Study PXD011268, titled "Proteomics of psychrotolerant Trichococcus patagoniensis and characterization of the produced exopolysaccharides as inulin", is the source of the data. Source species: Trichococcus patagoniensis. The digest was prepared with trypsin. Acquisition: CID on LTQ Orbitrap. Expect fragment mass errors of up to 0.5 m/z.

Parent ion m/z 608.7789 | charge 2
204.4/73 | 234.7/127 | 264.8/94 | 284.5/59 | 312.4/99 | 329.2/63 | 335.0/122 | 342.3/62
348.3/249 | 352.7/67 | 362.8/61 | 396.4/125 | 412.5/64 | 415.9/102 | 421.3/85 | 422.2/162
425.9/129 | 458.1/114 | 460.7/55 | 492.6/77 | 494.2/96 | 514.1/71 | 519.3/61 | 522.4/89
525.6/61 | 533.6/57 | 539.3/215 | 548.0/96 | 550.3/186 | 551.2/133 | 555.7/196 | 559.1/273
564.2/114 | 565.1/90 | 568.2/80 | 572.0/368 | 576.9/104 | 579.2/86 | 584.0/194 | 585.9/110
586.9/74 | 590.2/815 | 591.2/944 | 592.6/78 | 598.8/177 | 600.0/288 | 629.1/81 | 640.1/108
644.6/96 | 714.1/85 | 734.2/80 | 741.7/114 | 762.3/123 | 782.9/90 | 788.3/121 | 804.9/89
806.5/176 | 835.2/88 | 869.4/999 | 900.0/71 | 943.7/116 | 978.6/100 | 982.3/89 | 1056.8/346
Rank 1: M[Oxidation]SIGGDFFGNR, fairly high
Modifications: oxidation on M1 | Chemical formula: C52H77N15O17S | Theoretical neutral mass: 1215.5343 Da | Precursor mass error: +7.4 ppm | Protein match: Ribonuclease (C8U37_10628, A0A2T5IMA5) | Protein positions: 121-131 | Taxon: Trichococcus patagoniensis | Stretches of unproven order: M1-S2, G4-R11
Peak assignments:
204.4/73 [unassigned] | 234.7/127 [unassigned] | 264.8/94 [unassigned] | 284.5/59 [unassigned] | 312.4/99 [unassigned] | 329.2/63 [y3-NH3] | 335.0/122 [unassigned] | 342.3/62 [unassigned]
348.3/249 [b3] | 352.7/67 [unassigned] | 362.8/61 [unassigned] | 396.4/125 [unassigned] | 412.5/64 [unassigned] | 415.9/102 [unassigned] | 421.3/85 [unassigned] | 422.2/162 [unassigned]
425.9/129 [unassigned] | 458.1/114 [unassigned] | 460.7/55 [unassigned] | 492.6/77 [unassigned] | 494.2/96 [unassigned] | 514.1/71 [unassigned] | 519.3/61 [unassigned] | 522.4/89 [unassigned]
525.6/61 [unassigned] | 533.6/57 [unassigned] | 539.3/215 [unassigned] | 548.0/96 [unassigned] | 550.3/186 [unassigned] | 551.2/133 [unassigned] | 555.7/196 [unassigned] | 559.1/273 [unassigned]
564.2/114 [unassigned] | 565.1/90 [unassigned] | 568.2/80 [unassigned] | 572.0/368 [unassigned] | 576.9/104 [unassigned] | 579.2/86 [unassigned] | 584.0/194 [unassigned] | 585.9/110 [unassigned]
586.9/74 [unassigned] | 590.2/815 [unassigned] | 591.2/944 [unassigned] | 592.6/78 [unassigned] | 598.8/177 [unassigned] | 600.0/288 [p-H2O++] | 629.1/81 [unassigned] | 640.1/108 [unassigned]
644.6/96 [unassigned] | 714.1/85 [unassigned] | 734.2/80 [unassigned] | 741.7/114 [unassigned] | 762.3/123 [unassigned] | 782.9/90 [unassigned] | 788.3/121 [unassigned] | 804.9/89 [unassigned]
806.5/176 [unassigned] | 835.2/88 [unassigned] | 869.4/999 [y8] | 900.0/71 [unassigned] | 943.7/116 [unassigned] | 978.6/100 [unassigned] | 982.3/89 [y9] | 1056.8/346 [unassigned]